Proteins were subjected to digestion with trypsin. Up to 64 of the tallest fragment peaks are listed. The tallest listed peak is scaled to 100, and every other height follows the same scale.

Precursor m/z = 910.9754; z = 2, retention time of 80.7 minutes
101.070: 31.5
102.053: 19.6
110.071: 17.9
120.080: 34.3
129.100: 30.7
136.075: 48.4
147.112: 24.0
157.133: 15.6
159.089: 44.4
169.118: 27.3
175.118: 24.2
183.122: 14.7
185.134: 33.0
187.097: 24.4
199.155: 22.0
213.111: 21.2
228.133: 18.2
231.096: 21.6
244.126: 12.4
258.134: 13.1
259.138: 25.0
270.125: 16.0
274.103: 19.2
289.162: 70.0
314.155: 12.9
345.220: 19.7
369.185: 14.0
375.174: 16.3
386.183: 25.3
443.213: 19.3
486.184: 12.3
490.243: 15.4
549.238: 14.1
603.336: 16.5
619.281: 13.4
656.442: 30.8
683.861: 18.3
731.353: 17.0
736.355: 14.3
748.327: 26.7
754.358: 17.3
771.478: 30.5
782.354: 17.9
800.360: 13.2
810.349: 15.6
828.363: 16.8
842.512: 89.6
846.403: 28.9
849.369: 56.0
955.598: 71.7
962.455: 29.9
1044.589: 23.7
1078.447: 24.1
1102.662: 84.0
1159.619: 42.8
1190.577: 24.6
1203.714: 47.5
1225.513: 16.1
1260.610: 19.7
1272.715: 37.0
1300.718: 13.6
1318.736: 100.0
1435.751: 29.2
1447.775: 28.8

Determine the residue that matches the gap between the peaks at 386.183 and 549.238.
They sit 163.055 apart, and that matches tyrosine (Y) (residue mass 163.063).

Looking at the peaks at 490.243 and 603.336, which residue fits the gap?
Taking the difference yields 113.093, in agreement with leucine or isoleucine (L/I), residue mass 113.084.

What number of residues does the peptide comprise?
The peptide is 15 residues long.

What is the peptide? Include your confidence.
  WAQYLDSLLQLDDLK: high, 99%

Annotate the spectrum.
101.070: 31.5 imm(Q)
102.053: 19.6 ?
110.071: 17.9 ?
120.080: 34.3 ?
129.100: 30.7 y1-H2O
136.075: 48.4 imm(Y)
147.112: 24.0 y1
157.133: 15.6 ?
159.089: 44.4 imm(W)
169.118: 27.3 ?
175.118: 24.2 ?
183.122: 14.7 ?
185.134: 33.0 ?
187.097: 24.4 ?
199.155: 22.0 ?
213.111: 21.2 ?
228.133: 18.2 ?
231.096: 21.6 ?
244.126: 12.4 ?
258.134: 13.1 ?
259.138: 25.0 ?
270.125: 16.0 ?
274.103: 19.2 ?
289.162: 70.0 ?
314.155: 12.9 ?
345.220: 19.7 ?
369.185: 14.0 ?
375.174: 16.3 ?
386.183: 25.3 b3
443.213: 19.3 ?
486.184: 12.3 ?
490.243: 15.4 y4
549.238: 14.1 b4
603.336: 16.5 y5
619.281: 13.4 ?
656.442: 30.8 ?
683.861: 18.3 ?
731.353: 17.0 ?
736.355: 14.3 ?
748.327: 26.7 ?
754.358: 17.3 ?
771.478: 30.5 ?
782.354: 17.9 ?
800.360: 13.2 ?
810.349: 15.6 ?
828.363: 16.8 ?
842.512: 89.6 ?
846.403: 28.9 ?
849.369: 56.0 ?
955.598: 71.7 ?
962.455: 29.9 ?
1044.589: 23.7 y9
1078.447: 24.1 ?
1102.662: 84.0 ?
1159.619: 42.8 y10
1190.577: 24.6 ?
1203.714: 47.5 ?
1225.513: 16.1 ?
1260.610: 19.7 ?
1272.715: 37.0 y11
1300.718: 13.6 ?
1318.736: 100.0 ?
1435.751: 29.2 y12
1447.775: 28.8 ?